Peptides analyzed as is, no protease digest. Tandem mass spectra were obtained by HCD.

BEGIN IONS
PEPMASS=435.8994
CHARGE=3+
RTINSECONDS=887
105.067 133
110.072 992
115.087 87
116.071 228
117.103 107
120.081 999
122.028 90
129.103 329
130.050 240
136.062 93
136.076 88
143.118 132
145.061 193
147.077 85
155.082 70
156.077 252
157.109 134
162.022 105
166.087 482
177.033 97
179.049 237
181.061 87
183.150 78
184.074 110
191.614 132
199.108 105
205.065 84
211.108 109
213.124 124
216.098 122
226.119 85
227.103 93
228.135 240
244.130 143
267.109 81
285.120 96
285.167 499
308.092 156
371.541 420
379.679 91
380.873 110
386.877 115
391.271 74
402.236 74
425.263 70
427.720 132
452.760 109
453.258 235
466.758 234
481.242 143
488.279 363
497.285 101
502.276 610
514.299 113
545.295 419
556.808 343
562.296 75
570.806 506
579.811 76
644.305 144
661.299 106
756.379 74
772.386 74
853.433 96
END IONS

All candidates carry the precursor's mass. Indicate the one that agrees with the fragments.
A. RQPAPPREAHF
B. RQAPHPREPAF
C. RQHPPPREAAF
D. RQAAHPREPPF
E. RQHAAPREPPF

A, peptide RQPAPPREAHF. How many b and y ions match? 10 for A, 5 for B, 3 for C, 3 for D and 3 for E.

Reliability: 0.99
Labelled peaks:
166.087: y1
756.379: y6
853.433: y7
285.167: b2
191.614: b3²⁺
453.258: b4
402.236: b7²⁺
466.758: b8²⁺
502.276: b9²⁺
570.806: b10²⁺
562.296: b10-NH3²⁺
425.263: a4
226.119: int QP
110.072: H immonium
120.081: F immonium